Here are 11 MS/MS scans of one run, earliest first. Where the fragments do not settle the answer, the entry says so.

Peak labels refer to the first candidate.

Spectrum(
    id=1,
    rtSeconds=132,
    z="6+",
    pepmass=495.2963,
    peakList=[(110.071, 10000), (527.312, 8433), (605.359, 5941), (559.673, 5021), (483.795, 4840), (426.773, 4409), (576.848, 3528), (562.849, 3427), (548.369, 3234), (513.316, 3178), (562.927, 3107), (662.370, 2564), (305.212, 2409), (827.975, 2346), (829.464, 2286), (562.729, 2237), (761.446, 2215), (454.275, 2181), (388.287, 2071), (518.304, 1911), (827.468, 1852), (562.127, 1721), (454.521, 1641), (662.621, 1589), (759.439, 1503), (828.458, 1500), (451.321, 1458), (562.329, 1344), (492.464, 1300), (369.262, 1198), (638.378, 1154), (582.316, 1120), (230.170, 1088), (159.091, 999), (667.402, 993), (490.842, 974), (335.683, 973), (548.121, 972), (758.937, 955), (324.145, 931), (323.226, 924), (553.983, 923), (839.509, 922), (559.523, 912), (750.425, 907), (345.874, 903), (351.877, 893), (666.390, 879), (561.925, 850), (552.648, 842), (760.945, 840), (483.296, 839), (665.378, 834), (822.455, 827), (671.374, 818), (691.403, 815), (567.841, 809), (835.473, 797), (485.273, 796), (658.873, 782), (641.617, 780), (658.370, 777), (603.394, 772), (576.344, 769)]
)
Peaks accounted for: 110.071 -> immonium H; 159.091 -> immonium W; 305.212 -> tag ion; 324.145 -> int(HW); 369.262 -> b1++; 426.773 -> b2++; 451.321 -> y1; 483.795 -> b3++; 490.842 -> y3++; 518.304 -> b4-H2O++; 527.312 -> b4++; 548.369 -> y2; 559.673 -> y8+++; 567.841 -> b5-H2O++; 576.848 -> b5++; 603.394 -> y5++; 605.359 -> y9+++; 638.378 -> y10+++; 667.402 -> y11+++
Best hit: (+304.21)-K(+304.21)DNSVHWERPQK(+304.21)PK(+304.21) isolated at M+1 - 99%
PTMs: a TMTpro tag on the N-terminus, a TMTpro tag on K1, a TMTpro tag on K12 and a TMTpro tag on K14
Share of listed intensity explained: 49%
Bond coverage: 10 of 13
Protein: Alpha-2-macroglobulin (A2M, P01023)

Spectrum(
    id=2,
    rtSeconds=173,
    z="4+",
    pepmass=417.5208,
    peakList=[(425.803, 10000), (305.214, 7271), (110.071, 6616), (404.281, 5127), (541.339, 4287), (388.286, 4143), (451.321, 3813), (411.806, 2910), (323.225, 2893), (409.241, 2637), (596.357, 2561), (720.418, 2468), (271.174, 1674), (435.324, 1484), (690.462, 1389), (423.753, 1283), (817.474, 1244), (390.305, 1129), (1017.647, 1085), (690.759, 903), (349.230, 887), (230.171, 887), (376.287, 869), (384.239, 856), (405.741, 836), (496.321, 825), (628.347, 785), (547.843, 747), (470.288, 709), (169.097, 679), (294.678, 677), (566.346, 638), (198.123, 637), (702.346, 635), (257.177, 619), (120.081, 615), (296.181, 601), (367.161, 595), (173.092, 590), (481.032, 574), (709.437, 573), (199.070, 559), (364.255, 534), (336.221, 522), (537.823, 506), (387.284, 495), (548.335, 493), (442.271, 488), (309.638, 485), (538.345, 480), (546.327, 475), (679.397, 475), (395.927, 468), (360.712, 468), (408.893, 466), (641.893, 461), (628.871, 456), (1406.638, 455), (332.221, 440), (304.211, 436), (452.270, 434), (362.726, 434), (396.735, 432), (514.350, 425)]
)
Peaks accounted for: 305.214 -> tag ion; 360.712 -> y4++; 367.161 -> int(PAT(-18.01)D); 390.305 -> a1; 409.241 -> y5++; 425.803 -> b2++; 451.321 -> y1; 548.335 -> y2-H2O; 566.346 -> y2; 720.418 -> y4; 817.474 -> y5
Best hit: (+304.21)-LK(+304.21)PAT(-18.01)DK(+304.21) - 80%; (+304.21)-LK(+304.21)PATD(-18.01)K(+304.21) - 10%
Protein: Calpastatin (CAST, P20810)

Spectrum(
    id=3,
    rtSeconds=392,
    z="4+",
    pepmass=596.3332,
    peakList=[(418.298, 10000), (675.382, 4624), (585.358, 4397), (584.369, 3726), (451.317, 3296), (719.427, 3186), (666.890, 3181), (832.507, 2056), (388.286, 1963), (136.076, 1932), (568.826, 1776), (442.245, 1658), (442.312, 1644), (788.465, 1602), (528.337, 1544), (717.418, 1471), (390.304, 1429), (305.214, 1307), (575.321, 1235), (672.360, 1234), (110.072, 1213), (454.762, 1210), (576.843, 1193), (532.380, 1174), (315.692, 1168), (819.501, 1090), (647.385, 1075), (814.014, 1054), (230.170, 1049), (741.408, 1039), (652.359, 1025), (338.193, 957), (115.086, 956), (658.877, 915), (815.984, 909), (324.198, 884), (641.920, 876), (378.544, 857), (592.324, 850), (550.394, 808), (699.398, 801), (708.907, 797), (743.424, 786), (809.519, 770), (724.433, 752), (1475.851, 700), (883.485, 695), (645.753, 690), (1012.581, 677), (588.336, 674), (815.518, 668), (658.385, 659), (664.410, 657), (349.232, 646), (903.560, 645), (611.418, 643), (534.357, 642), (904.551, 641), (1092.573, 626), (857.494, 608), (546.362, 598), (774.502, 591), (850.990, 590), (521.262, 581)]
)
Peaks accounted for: 136.076 -> immonium Y; 305.214 -> tag ion; 390.304 -> a1; 418.298 -> b1; 442.312 -> y2++; 451.317 -> y1; 528.337 -> y4++; 576.843 -> y5-NH3++; 585.358 -> y5++; 647.385 -> a3; 658.385 -> y6-NH3++; 666.890 -> y6++; 675.382 -> b3; 708.907 -> y7-NH3++; 717.418 -> y7++; 788.465 -> b4
Best hit: (+304.21)-LPC(+57.02)IC(+57.02)TYNGDK(+304.21)K(+304.21) isolated at M+1 - 99%
PTMs: a TMTpro tag on the N-terminus, carbamidomethylation on C3, carbamidomethylation on C5, a TMTpro tag on K11 and a TMTpro tag on K12
Share of listed intensity explained: 45%
Bond coverage: 9 of 11
Protein: Striatin-3 (STRN3, Q13033)

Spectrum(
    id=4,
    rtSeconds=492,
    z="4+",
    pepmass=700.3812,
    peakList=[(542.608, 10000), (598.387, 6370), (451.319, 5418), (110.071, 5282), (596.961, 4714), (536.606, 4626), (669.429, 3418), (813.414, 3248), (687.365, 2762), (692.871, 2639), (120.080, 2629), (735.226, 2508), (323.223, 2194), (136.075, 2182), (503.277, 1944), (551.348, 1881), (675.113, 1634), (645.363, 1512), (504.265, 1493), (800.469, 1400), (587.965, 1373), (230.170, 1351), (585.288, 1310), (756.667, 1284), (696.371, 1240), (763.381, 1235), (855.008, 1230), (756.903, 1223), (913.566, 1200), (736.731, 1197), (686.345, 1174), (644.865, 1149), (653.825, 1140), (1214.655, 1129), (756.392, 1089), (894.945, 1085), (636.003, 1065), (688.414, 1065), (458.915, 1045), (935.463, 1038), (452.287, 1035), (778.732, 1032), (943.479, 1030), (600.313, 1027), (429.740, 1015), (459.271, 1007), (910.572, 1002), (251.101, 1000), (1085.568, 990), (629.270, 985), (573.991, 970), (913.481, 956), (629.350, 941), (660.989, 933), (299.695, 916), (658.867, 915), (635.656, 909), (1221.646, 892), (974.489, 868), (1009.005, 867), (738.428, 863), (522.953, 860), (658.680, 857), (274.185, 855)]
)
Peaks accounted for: 110.071 -> immonium H; 120.080 -> immonium F; 136.075 -> immonium Y; 299.695 -> y2++; 429.740 -> b5-H2O++; 451.319 -> y1; 452.287 -> b1; 503.277 -> b6-H2O++; 504.265 -> b11+++; 542.608 -> b12+++; 551.348 -> b2; 596.961 -> b13+++; 598.387 -> y2; 600.313 -> b8-H2O++; 658.867 -> b9++; 669.429 -> y3; 687.365 -> b10++; 688.414 -> b3; 813.414 -> b12++; 894.945 -> b13++; 910.572 -> y5; 935.463 -> b14-H2O++
Best hit: (+304.21)-FVHTSFHGVGHDYVQLAFK(+304.21) isolated at M+1 - 99%
PTMs: a TMTpro tag on the N-terminus and a TMTpro tag on K19
Share of listed intensity explained: 53%
Bond coverage: 12 of 18
Protein: Glucose 1,6-bisphosphate synthase (PGM2L1, Q6PCE3)

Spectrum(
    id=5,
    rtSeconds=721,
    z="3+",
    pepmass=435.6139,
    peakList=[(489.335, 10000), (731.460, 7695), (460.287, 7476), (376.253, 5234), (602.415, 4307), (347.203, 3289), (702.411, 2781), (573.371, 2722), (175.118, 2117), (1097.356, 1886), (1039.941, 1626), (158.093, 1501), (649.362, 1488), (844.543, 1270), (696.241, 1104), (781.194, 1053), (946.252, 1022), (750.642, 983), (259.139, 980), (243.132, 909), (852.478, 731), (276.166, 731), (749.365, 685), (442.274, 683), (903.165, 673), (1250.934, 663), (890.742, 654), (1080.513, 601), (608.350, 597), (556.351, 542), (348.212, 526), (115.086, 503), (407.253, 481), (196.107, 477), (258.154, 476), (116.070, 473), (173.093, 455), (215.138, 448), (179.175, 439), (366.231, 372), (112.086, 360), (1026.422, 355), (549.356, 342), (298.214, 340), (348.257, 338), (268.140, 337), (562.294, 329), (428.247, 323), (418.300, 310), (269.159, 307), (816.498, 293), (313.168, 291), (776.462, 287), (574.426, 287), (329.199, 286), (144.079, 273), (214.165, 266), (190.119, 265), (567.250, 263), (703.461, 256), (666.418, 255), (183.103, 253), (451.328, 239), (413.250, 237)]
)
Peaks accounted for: 112.086 -> immonium R-NH3; 158.093 -> y1-NH3; 173.093 -> int(AT); 175.118 -> y1; 215.138 -> int(IE-CO); 243.132 -> int(IE); 258.154 -> y2-H2O; 259.139 -> y2-NH3; 276.166 -> y2; 298.214 -> int(ILA); 347.203 -> y3; 348.257 -> a1; 376.253 -> b1; 442.274 -> y4-H2O; 460.287 -> y4; 489.335 -> b2; 573.371 -> y5; 574.426 -> a3; 602.415 -> b3; 702.411 -> y6; 703.461 -> a4; 731.460 -> b4; 844.543 -> b5
Best hit: (+304.21)-ALIEILATR isolated at M+1 - 99%
PTMs: a TMTpro tag on the N-terminus
Share of listed intensity explained: 70%
Bond coverage: 8 of 8
Protein: Annexin A6 (ANXA6, P08133)

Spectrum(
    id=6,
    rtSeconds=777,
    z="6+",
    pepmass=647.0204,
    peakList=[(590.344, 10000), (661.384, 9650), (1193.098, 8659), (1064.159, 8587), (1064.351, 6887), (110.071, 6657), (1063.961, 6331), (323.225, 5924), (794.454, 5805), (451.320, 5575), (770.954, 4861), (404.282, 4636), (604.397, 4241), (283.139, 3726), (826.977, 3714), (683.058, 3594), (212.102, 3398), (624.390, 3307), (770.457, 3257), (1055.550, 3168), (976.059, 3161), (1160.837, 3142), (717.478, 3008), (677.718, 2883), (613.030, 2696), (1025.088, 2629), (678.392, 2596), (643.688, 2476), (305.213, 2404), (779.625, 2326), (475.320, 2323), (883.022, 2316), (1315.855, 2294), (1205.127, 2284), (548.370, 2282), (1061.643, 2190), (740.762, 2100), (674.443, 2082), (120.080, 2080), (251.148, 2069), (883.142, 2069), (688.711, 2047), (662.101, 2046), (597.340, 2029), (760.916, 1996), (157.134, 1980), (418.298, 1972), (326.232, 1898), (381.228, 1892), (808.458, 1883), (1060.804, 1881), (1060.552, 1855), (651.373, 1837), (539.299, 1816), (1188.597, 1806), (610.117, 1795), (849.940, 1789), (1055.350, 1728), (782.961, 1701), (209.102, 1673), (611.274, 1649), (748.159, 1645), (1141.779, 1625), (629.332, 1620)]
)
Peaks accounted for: 110.071 -> immonium H; 283.139 -> int(PNA); 305.213 -> tag ion; 404.282 -> b1; 475.320 -> b2; 590.344 -> b3; 643.688 -> precursor-NH3^6; 661.384 -> b4; 683.058 -> y16+++; 782.961 -> y11++; 883.022 -> y13++; 1055.550 -> b18++
Best hit: (+304.21)-VADALTNAVAHVDDMPNALSALSDLHAHK(+304.21)LR isolated at M+3 - 55%; anything else - 45%

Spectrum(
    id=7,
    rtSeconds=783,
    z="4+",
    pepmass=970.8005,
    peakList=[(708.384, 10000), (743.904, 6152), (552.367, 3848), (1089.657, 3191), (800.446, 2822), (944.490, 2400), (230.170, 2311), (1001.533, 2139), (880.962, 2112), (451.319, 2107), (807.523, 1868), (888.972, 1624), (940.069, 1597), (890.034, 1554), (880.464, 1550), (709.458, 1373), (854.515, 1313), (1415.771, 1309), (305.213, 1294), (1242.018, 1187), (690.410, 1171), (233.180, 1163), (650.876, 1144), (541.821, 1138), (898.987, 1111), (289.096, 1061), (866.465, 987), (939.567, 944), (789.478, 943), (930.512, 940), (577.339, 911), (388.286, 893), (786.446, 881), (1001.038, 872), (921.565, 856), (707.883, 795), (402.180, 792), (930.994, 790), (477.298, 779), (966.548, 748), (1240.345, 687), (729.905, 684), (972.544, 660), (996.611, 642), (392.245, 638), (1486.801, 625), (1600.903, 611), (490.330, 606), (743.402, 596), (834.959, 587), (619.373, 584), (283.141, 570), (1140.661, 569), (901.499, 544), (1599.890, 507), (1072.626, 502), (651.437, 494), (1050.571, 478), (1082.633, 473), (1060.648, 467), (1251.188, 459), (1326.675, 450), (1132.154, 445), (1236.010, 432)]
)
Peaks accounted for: 283.141 -> int(PAN); 289.096 -> int(C(+57.02)Q); 305.213 -> tag ion; 392.245 -> b1; 402.180 -> int(IC(+57.02)Q); 451.319 -> y1; 477.298 -> b3++; 490.330 -> int(GK(+304.21)); 541.821 -> b4++; 552.367 -> y2; 577.339 -> b5++; 619.373 -> int(GK(+304.21)E); 650.876 -> b6++; 651.437 -> y3; 690.410 -> int(AGK(+304.21)E); 708.384 -> b7++; 743.904 -> b8++; 800.446 -> b9++; 807.523 -> y5; 854.515 -> y11++; 880.464 -> b10++; 880.962 -> b10++ isotope; 890.034 -> y12++; 921.565 -> y6; 930.512 -> b17+++; 939.567 -> y13++; 940.069 -> y13++ isotope; 944.490 -> b11++; 1001.038 -> b12++; 1001.533 -> b12++ isotope; 1050.571 -> b13++; 1072.626 -> y8-NH3; 1082.633 -> b4; 1089.657 -> y8; 1415.771 -> b7; 1486.801 -> b8; 1599.890 -> b9; 1600.903 -> b9 isotope
Best hit: (+304.21)-SK(+304.21)EEAFDAIC(+57.02)QLVAGK(+304.21)EPANVGVTK(+304.21) isolated at M+2 - 99%
PTMs: a TMTpro tag on the N-terminus, a TMTpro tag on K2, carbamidomethylation on C10, a TMTpro tag on K16 and a TMTpro tag on K25
Share of listed intensity explained: 74%
Bond coverage: 19 of 24
Protein: Tubulin polymerization-promoting protein family member 3 (TPPP3, Q9BW30)

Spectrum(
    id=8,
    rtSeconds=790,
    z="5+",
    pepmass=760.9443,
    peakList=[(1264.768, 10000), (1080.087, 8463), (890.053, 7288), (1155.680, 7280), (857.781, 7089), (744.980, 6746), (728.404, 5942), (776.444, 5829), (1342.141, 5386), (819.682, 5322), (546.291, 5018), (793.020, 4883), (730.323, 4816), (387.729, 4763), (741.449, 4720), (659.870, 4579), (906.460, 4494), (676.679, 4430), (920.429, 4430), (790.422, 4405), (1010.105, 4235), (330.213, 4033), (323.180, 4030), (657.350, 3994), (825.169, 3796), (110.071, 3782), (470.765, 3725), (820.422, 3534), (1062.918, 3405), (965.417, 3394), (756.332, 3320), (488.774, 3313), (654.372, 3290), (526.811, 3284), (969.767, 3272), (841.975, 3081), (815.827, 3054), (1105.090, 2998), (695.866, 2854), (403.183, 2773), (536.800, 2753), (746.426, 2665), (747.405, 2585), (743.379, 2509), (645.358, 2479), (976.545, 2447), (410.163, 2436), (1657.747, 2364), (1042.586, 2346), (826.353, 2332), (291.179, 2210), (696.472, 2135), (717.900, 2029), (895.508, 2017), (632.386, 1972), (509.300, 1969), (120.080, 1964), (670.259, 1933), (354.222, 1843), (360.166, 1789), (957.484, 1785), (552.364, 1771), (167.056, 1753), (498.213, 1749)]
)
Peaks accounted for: 110.071 -> immonium H; 120.080 -> immonium F; 323.180 -> y5++; 546.291 -> y4; 645.358 -> y5; 730.323 -> b10++
Best hit: (+304.21)-DSDDEEEVVHVDRDHFMDEFFEQVEEIR isolated at M+1 - 50%; anything else - 50%

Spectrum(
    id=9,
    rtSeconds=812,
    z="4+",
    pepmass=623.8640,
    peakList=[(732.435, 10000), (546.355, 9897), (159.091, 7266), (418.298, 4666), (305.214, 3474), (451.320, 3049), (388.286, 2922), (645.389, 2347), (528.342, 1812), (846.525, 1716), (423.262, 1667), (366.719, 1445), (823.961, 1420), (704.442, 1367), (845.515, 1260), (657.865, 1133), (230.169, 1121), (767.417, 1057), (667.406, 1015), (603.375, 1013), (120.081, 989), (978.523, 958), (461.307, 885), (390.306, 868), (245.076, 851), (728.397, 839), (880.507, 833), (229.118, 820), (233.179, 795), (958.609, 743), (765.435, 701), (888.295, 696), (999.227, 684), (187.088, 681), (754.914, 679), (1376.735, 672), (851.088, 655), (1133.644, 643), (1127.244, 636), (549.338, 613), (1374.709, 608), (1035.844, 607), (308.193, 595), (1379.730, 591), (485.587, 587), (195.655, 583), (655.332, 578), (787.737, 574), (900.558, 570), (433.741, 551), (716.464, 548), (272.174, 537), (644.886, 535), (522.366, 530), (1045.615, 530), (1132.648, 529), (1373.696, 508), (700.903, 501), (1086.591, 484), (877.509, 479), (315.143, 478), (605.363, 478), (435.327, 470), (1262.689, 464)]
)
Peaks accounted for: 120.081 -> immonium F; 159.091 -> immonium W; 229.118 -> int(LD); 245.076 -> int(DE); 305.214 -> tag ion; 315.143 -> int(QW); 390.306 -> a1; 418.298 -> b1; 451.320 -> y1; 528.342 -> y4++; 546.355 -> b2; 605.363 -> y3-H2O; 645.389 -> y6++; 667.406 -> int(SFK(+304.21)); 700.903 -> y7-H2O++; 704.442 -> a3; 732.435 -> b3; 767.417 -> y8++; 823.961 -> y9++; 845.515 -> b4; 846.525 -> b4 isotope; 880.507 -> y10++; 958.609 -> b5
Best hit: (+304.21)-LQWLLDESFK(+304.21)GDK(+304.21) isolated at M+1 - 99%
PTMs: a TMTpro tag on the N-terminus, a TMTpro tag on K10 and a TMTpro tag on K13
Share of listed intensity explained: 65%
Bond coverage: 8 of 12
Protein: Endoplasmic reticulum aminopeptidase 1 (ERAP1, Q9NZ08)

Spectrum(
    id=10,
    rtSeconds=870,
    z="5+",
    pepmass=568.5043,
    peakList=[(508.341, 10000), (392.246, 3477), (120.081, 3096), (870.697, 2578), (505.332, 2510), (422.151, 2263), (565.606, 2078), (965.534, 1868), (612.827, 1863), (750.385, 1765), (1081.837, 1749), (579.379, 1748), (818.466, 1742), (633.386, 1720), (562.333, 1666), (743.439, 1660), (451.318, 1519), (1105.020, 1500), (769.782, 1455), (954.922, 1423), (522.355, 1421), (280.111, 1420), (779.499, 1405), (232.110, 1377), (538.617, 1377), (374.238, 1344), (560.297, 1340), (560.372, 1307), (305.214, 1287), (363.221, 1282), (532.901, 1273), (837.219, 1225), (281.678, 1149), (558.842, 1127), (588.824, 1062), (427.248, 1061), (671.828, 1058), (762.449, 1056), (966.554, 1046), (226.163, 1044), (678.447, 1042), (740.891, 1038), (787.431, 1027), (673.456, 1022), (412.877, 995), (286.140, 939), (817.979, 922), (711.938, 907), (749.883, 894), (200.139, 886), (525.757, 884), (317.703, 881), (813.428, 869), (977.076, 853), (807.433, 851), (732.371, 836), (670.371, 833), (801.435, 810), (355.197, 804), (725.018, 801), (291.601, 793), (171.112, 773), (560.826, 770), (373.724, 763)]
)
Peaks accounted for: 120.081 -> immonium F; 226.163 -> y1++; 286.140 -> int(VGE); 305.214 -> tag ion; 392.246 -> b1; 422.151 -> int(C(+57.02)FN); 451.318 -> y1; 505.332 -> b2; 508.341 -> y2; 612.827 -> y9++; 633.386 -> b3; 678.447 -> y4; 743.439 -> b4-H2O; 779.499 -> y5; 801.435 -> b5-NH3; 818.466 -> b5; 965.534 -> b6
Best hit: (+304.21)-SIQQGFC(+57.02)FNILC(+57.02)VGETGIGK(+304.21) isolated at M+2 - 98%
PTMs: a TMTpro tag on the N-terminus, carbamidomethylation on C7, carbamidomethylation on C12 and a TMTpro tag on K20
Share of listed intensity explained: 41%
Bond coverage: 10 of 19
Protein: Septin-10 (SEPTIN10, Q9P0V9)

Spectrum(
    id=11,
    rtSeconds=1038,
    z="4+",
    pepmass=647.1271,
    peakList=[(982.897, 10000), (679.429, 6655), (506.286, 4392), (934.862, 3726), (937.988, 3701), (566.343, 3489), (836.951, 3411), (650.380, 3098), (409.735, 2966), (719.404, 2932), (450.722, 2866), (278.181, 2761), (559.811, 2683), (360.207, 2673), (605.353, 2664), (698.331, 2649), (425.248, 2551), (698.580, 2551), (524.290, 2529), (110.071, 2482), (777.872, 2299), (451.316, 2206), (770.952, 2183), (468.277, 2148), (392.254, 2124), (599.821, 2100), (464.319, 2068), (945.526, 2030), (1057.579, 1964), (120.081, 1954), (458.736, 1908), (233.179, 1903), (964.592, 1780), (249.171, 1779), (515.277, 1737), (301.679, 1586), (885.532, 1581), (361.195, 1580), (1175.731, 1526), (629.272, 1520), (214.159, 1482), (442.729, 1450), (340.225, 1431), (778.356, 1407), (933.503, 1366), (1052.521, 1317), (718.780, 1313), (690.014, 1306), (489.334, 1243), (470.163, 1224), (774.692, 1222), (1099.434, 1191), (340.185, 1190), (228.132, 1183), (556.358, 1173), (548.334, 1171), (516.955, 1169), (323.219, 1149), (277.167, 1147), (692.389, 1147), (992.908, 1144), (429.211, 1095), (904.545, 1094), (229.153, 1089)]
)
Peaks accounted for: 120.081 -> immonium F; 340.225 -> y3++; 392.254 -> b1; 451.316 -> y1; 506.286 -> b2; 548.334 -> y2-H2O; 566.343 -> y2; 605.353 -> b3; 679.429 -> y3; 719.404 -> b4; 933.503 -> b6
Best hit: (+304.21)-SNVNVDLAFSTLVQLIDK(+304.21) isolated at M+1 - 85%; anything else - 15%
PTMs: a TMTpro tag on the N-terminus and a TMTpro tag on K18
Share of listed intensity explained: 22%
Bond coverage: 8 of 17
Protein: Rho GTPase-activating protein 35 (ARHGAP35, Q9NRY4)

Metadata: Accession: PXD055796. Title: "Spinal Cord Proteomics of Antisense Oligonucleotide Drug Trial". The sample material stems from Homo sapiens. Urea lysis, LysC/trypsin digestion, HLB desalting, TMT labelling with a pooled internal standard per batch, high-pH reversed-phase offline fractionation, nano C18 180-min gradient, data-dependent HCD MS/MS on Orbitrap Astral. Sample details: run type: fraction series; material: spinal cord tissue; extract: high-pH reversed-phase peptide fraction; fraction: 28. Peptides were generated by digestion with trypsin. MS instrument: Orbitrap Astral | fragmentation: HCD.